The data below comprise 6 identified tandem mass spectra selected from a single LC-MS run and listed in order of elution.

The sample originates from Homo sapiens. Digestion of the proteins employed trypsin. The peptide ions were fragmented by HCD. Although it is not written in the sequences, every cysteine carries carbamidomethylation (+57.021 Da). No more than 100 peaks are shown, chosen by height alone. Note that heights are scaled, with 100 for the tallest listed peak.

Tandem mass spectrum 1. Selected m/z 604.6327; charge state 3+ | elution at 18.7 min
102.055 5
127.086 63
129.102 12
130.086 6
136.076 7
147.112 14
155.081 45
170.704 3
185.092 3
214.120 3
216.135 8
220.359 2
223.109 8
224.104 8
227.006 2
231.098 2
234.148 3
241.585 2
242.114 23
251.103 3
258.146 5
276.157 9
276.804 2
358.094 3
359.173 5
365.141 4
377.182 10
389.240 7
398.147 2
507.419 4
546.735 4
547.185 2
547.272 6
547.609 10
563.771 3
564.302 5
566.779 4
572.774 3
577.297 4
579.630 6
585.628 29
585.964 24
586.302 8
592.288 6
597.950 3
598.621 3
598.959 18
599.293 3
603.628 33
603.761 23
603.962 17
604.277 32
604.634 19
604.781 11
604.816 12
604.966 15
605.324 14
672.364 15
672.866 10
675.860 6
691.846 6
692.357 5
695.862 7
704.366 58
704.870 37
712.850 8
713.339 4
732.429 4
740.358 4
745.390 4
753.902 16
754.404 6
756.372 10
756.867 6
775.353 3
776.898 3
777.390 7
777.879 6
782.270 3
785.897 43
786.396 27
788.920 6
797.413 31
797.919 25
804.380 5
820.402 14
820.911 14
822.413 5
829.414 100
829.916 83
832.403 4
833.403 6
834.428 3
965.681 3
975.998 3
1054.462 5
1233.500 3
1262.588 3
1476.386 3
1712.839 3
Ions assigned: 829.414: y14(2+), 829.916: y14(2+) isotope, 127.086: a2, 704.366: y12(2+), 155.081: b2, 785.897: y13(2+), 704.870: y12(2+) isotope, 797.413: y14-64(2+), 585.628: y15(3+), 786.396: y13(2+) isotope, 797.919: y14-64(2+) isotope, 585.964: y15(3+) isotope, 242.114: b3, 604.634: parent(3+), 598.959: parent-17(3+), 753.902: y13-64(2+), 672.364: y12-64(2+), 604.966: parent(3+) isotope, 820.911: y14-18(2+) isotope, 820.402: y14-18(2+), 147.112: y1, 129.102: y1-18, 672.866: y12-64(2+) isotope, 276.157: y2, 223.109: int(SY-28), 586.302: y15(3+) 2nd isotope, 224.104: b3-18, 216.135: int(SK), 389.240: y3, 695.862: y12-17(2+), 777.390: y13-17(2+), 136.076: imm. Y, 130.086: y1-17, 833.403: b15(2+), 754.404: y13-64(2+) isotope, 675.860: y11(2+), 102.055: imm. E, 258.146: y2-18, 732.429: y6, 214.120: a3, 776.898: y13-18(2+), 599.293: parent-17(3+) isotope, 251.103: int(SY), 185.092: int(PS)
ID: GPSYGM[+15.9949]SREVQSKIEK
Certainty: confident, 99%
Modifications: oxidation on M6 | Calculated monoisotopic mass: 1810.8883 Da | Intensity explained: 71% | Precursor neutral mass: 1810.876 Da

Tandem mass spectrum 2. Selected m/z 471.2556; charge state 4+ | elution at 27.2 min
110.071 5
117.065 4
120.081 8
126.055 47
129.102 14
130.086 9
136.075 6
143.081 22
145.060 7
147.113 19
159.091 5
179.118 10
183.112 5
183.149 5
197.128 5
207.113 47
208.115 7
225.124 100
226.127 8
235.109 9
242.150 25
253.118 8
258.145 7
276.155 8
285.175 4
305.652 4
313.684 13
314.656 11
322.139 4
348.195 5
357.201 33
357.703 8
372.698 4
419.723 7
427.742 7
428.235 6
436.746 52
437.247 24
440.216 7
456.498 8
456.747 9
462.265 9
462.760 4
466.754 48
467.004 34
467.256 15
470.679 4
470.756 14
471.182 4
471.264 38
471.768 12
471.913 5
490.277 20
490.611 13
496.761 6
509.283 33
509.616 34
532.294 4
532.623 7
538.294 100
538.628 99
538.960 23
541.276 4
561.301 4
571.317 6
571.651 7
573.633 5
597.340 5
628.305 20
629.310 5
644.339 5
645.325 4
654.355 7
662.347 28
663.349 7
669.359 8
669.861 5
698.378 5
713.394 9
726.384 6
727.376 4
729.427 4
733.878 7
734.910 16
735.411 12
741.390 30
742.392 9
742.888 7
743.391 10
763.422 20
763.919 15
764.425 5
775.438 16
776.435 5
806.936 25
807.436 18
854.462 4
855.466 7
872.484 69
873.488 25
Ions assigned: 538.294: y14(3+), 538.628: y14(3+) isotope, 872.484: y7, 436.746: y7(2+), 466.754: parent-18(4+), 467.004: parent-17(4+), 509.616: y13(3+) isotope, 509.283: y13(3+), 662.347: y5, 806.936: y14(2+), 242.150: a2, 873.488: y7 isotope, 437.247: y7(2+) isotope, 538.960: y14(3+) 2nd isotope, 143.081: a1, 490.277: y12(3+), 763.422: y13(2+), 147.113: y1, 807.436: y14(2+) isotope, 734.910: y12(2+), 775.438: y6, 467.256: parent-17(4+) isotope, 763.919: y13(2+) isotope, 129.102: y1-18, 490.611: y12(3+) isotope, 735.411: y12(2+) isotope, 130.086: y1-17, 253.118: b2-17, 276.155: y2, 427.742: y7-18(2+), 145.060: int(SG), 663.349: y5 isotope, 440.216: b8-18(2+), 571.651: y15(3+) isotope, 258.145: y2-18, 726.384: int(PITREE), 571.317: y15(3+), 496.761: b9-18(2+), 428.235: y7-17(2+), 644.339: y5-18, 764.425: y13(2+) 2nd isotope, 776.435: y6 isotope, 597.340: int(PERTI), 117.065: int(SG-28), 645.325: y5-17, 561.301: y4
ID: [+42.0106]-QVSGPERTIPITREEK
Certainty: confident, 99%
Modifications: acetylation on the N-terminus | Calculated monoisotopic mass: 1880.9956 Da | Intensity explained: 60% | Precursor neutral mass: 1880.993 Da

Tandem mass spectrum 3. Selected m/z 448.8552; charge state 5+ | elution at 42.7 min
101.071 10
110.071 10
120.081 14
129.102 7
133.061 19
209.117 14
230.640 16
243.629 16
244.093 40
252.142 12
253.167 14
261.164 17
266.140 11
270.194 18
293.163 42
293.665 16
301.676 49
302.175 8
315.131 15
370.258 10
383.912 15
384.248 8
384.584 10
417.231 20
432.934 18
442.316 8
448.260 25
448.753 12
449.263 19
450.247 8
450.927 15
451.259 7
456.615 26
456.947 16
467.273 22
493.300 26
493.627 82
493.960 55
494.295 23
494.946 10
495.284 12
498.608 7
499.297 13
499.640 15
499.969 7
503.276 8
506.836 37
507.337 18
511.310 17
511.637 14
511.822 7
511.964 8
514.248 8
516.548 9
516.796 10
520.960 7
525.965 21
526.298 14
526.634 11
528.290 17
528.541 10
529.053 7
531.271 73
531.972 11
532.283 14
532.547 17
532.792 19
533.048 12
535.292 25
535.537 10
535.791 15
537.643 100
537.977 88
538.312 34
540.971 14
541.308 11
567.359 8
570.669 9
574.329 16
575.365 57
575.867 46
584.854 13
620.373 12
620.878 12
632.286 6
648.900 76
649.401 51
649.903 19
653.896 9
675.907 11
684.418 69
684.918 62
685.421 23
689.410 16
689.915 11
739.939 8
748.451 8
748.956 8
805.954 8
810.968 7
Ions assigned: 537.643: y13(3+), 537.977: y13(3+) isotope, 648.900: y10(2+), 531.271: b4, 684.418: y11(2+), 684.918: y11(2+) isotope, 575.365: y9(2+), 649.401: y10(2+) isotope, 575.867: y9(2+) isotope, 244.093: int(DQ), 506.836: y8(2+), 538.312: y13(3+) 2nd isotope, 456.615: y11(3+), 685.421: y11(2+) 2nd isotope, 467.273: b4-64, 417.231: b3, 649.903: y10(2+) 2nd isotope, 270.194: b2, 507.337: y8(2+) isotope, 432.934: y10(3+), 456.947: y11(3+) isotope, 383.912: y9(3+), 315.131: int(DQA), 120.081: imm. F, 209.117: b3(2+), 253.167: b2-17, 499.297: y12(3+), 266.140: b4(2+), 675.907: y11-17(2+), 101.071: imm. Q, 110.071: imm. H, 384.584: y9(3+) 2nd isotope, 570.669: y14(3+), 514.248: b4-17, 748.451: y12(2+), 384.248: y9(3+) isotope, 805.954: y13(2+), 442.316: y7(2+), 739.939: y12-17(2+), 503.276: a4, 748.956: y12(2+) isotope, 129.102: y1-18
ID: IRM[+15.9949]NVDQAFHELVRVIRK
Certainty: confident, 99%
Modifications: oxidation on M3 | Calculated monoisotopic mass: 2239.2372 Da | Intensity explained: 55% | Precursor neutral mass: 2239.240 Da

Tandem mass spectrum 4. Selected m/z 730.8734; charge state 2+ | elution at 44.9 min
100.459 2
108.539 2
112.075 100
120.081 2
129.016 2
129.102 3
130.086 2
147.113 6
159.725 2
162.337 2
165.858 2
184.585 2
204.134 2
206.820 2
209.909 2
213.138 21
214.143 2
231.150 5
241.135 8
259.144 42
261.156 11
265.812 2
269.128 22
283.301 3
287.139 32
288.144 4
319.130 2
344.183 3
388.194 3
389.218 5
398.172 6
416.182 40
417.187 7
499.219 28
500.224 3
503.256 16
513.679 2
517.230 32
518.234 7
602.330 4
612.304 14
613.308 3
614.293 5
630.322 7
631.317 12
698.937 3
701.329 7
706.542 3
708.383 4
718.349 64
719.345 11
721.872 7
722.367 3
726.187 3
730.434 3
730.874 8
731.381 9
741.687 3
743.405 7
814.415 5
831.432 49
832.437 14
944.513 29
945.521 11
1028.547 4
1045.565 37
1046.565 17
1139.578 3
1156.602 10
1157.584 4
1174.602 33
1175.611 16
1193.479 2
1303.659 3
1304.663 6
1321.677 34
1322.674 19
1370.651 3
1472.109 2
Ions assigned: 112.075: a1, 718.349: y7, 831.432: y8, 259.144: a2, 416.182: b3, 1045.565: y10, 1321.677: y12, 1174.602: y11, 517.230: b4, 287.139: b2, 944.513: y9, 499.219: b4-18, 269.128: b2-18, 1322.674: y12 isotope, 1046.565: y10 isotope, 503.256: y5, 1175.611: y11 isotope, 832.437: y8 isotope, 612.304: b5-18, 631.317: y6, 945.521: y9 isotope, 261.156: y3, 1156.602: y11-18, 731.381: parent(2+) isotope, 730.874: parent(2+), 518.234: b4 isotope, 743.405: b6, 701.329: y7-17, 721.872: parent-18(2+), 417.187: b3 isotope, 147.113: y1, 398.172: b3-18, 614.293: y6-17, 389.218: y4, 1028.547: y10-17, 1157.584: y11-17, 288.144: b2 isotope, 500.224: b4-18 isotope, 613.308: b5-18 isotope, 1303.659: y12-18, 722.367: parent-18(2+) isotope, 129.102: y1-18, 344.183: int(ETL), 120.081: imm. F, 130.086: y1-17, 204.134: y2
ID: [+42.0106]-PFETLLSQNQGGK
Certainty: confident, 99%
Modifications: acetylation on the N-terminus | Calculated monoisotopic mass: 1459.7307 Da | Intensity explained: 86% | Precursor neutral mass: 1459.732 Da

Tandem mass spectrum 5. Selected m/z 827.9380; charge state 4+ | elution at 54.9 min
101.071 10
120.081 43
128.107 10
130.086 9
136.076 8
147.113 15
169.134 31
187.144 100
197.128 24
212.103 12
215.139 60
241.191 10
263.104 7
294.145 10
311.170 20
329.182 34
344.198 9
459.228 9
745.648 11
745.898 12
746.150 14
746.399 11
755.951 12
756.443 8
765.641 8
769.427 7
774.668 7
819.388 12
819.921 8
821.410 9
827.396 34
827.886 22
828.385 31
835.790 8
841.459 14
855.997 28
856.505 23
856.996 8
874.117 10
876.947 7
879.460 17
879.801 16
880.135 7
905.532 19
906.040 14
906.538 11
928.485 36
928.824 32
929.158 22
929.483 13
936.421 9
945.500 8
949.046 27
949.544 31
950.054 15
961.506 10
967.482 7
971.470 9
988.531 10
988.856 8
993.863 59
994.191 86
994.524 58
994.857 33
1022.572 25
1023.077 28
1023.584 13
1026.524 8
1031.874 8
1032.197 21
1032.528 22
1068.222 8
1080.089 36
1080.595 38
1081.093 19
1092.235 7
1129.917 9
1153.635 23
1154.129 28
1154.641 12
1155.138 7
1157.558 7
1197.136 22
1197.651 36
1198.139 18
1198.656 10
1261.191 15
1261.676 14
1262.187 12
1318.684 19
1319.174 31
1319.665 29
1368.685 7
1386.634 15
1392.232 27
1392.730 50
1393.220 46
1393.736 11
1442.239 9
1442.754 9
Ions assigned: 187.144: a2, 994.191: y26(3+) isotope, 215.139: b2, 993.863: y26(3+), 994.524: y26(3+) 2nd isotope, 1392.730: y24(2+) isotope, 1393.220: y24(2+) 2nd isotope, 120.081: imm. F, 1080.595: y19(2+) isotope, 1080.089: y19(2+), 928.485: y24(3+), 329.182: b3, 994.857: y26(3+) 3rd isotope, 928.824: y24(3+) isotope, 949.544: y17(2+) isotope, 1319.174: y23(2+) isotope, 1319.665: y23(2+) 2nd isotope, 1023.077: y18(2+) isotope, 855.997: y15(2+), 1154.129: y20(2+) isotope, 1392.232: y24(2+), 949.046: y17(2+), 1022.572: y18(2+), 197.128: b2-18, 856.505: y15(2+) isotope, 1153.635: y20(2+), 929.158: y24(3+) 2nd isotope, 1197.136: y21(2+), 311.170: b3-18, 1081.093: y19(2+) 2nd isotope, 1318.684: y23(2+), 905.532: y16(2+), 879.460: y23(3+), 879.801: y23(3+) isotope, 950.054: y17(2+) 2nd isotope, 147.113: y1, 1261.191: y22(2+), 906.040: y16(2+) isotope, 746.150: y26(4+) 2nd isotope, 1023.584: y18(2+) 2nd isotope, 755.951: y13(2+), 212.103: int(NP), 745.898: y26(4+) isotope, 745.648: y26(4+), 906.538: y16(2+) 2nd isotope, 746.399: y26(4+) 3rd isotope, 961.506: y25(3+), 101.071: imm. Q, 344.198: int(PVF), 459.228: int(PVFD), 130.086: y1-17, 1031.874: y27(3+), 880.135: y23(3+) 2nd isotope, 263.104: int(FD), 769.427: y20(3+)
ID: TLNPVFDQSFDFSVSLPEVQRRTLDVAVK as its M+1 isotope
Certainty: fairly confident, 90%
Modifications: none | Calculated monoisotopic mass: 3306.7248 Da | Intensity explained: 72% | Precursor neutral mass: 3307.723 Da (M+1 peak)

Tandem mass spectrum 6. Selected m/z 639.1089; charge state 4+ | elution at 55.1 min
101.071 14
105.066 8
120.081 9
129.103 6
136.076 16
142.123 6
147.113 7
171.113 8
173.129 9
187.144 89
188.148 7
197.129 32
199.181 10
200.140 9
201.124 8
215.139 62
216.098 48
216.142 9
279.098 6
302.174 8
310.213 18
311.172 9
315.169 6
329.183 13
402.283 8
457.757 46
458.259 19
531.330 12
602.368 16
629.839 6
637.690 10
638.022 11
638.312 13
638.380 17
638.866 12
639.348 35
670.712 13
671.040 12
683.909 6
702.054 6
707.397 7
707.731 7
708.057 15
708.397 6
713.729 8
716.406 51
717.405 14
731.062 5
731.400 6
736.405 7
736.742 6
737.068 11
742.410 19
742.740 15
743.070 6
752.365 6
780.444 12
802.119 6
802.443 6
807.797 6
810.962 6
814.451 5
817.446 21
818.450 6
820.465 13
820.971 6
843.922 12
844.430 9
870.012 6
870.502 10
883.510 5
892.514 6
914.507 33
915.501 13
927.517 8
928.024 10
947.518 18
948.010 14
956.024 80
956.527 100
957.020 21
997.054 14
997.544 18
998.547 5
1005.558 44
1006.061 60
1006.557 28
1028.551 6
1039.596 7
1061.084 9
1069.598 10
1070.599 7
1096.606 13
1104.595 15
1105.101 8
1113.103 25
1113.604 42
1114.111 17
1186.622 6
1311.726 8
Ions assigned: 956.527: y18(2+) isotope, 187.144: a2, 956.024: y18(2+), 215.139: b2, 1006.061: y19(2+) isotope, 716.406: y6, 216.098: int(SQ), 457.757: y8(2+), 1005.558: y19(2+), 1113.604: y21(2+) isotope, 914.507: y8, 197.129: b2-18, 1006.557: y19(2+) 2nd isotope, 1113.103: y21(2+), 817.446: y7, 957.020: y18(2+) 2nd isotope, 742.410: y21(3+), 458.259: y8(2+) isotope, 310.213: b3-18, 947.518: y18-17(2+), 1114.111: y21(2+) 2nd isotope, 602.368: y5, 742.740: y21(3+) isotope, 1104.595: y21-17(2+), 717.405: y6 isotope, 997.054: y19-17(2+), 101.071: imm. Q, 670.712: y19(3+), 329.183: int(LSQ), 820.465: y15(2+), 531.330: y4, 671.040: y19(3+) isotope, 928.024: y17(2+) isotope, 1069.598: y20(2+), 173.129: int(LS-28), 216.142: b2 isotope, 1061.084: y20-17(2+), 311.172: int(LSQ-18), 1105.101: y21-17(2+) isotope, 927.517: y17(2+), 201.124: int(LS), 302.174: int(TLS), 402.283: y3, 171.113: int(LG), 188.148: a2 isotope, 147.113: y1, 1028.551: y9, 315.169: int(SQV), 1186.622: y11, 820.971: y15(2+) isotope, 870.012: y16(2+), 129.103: y1-18, 818.450: y7 isotope, 810.962: b16-18(2+), 683.909: b13(2+), 743.070: y21(3+) 2nd isotope
ID: ITLSQVGDVLRALGTNPTNAEVRK as its M+1 isotope
Certainty: fairly confident, 90%
Modifications: none | Calculated monoisotopic mass: 2551.4082 Da | Intensity explained: 74% | Precursor neutral mass: 2552.406 Da (M+1 peak)